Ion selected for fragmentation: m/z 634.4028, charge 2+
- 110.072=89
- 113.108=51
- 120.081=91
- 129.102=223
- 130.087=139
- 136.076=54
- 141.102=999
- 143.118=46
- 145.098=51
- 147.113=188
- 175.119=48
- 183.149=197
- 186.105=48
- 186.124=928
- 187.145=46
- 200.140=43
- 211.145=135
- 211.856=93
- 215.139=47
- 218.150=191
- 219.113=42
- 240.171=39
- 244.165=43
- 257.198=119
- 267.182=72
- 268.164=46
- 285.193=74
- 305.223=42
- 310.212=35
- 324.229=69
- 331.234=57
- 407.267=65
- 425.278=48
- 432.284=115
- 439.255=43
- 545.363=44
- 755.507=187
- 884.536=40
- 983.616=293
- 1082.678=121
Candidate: (cam)-KVVEPLITLAK
Conf.: 70%
Runners-up: K(cam)VVEPLITLAK, probability 15%
These differ only in where the modification sits.
From protein: Large ribosomal subunit protein bL17 (rplQ, Q0K646); Taxon: Cupriavidus necator
Labelled peaks (first sequence):
- 110.072=89 "none"
- 113.108=51 "none"
- 120.081=91 "none"
- 129.102=223 "y(1)-H2O"
- 130.087=139 "y(1)-NH3"
- 136.076=54 "none"
- 141.102=999 "none"
- 143.118=46 "none"
- 145.098=51 "none"
- 147.113=188 "y(1)"
- 175.119=48 "none"
- 183.149=197 "internal PL-CO"
- 186.105=48 "none"
- 186.124=928 "b(1)"
- 187.145=46 "internal IT-CO"
- 200.140=43 "y(2)-H2O"
- 211.145=135 "internal PL"
- 211.856=93 "none"
- 215.139=47 "internal IT"
- 218.150=191 "y(2)"
- 219.113=42 "none"
- 240.171=39 "none"
- 244.165=43 "none"
- 257.198=119 "a(2)"
- 267.182=72 "b(2)-H2O"
- 268.164=46 "b(2)-NH3"
- 285.193=74 "b(2)"
- 305.223=42 "none"
- 310.212=35 "none"
- 324.229=69 "internal PLI"
- 331.234=57 "y(3)"
- 407.267=65 "none"
- 425.278=48 "internal PLIT"
- 432.284=115 "y(4)"
- 439.255=43 "internal VEPL"
- 545.363=44 "y(5)"
- 755.507=187 "y(7)"
- 884.536=40 "y(8)"
- 983.616=293 "y(9)"
- 1082.678=121 "y(10)"

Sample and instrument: Source organism: Cupriavidus necator H16. Sample conditions: strain: Re2058/pCB113 (derived from H16); material: promoter pull-down eluate from crude protein extract; medium: mineral salts medium with canola oil and urea; treatment: promoter DNA pull-down. enzyme=trypsin. These spectra were measured on Q Exactive HF. Charge deconvolution was applied to those fragments whose charge was readable.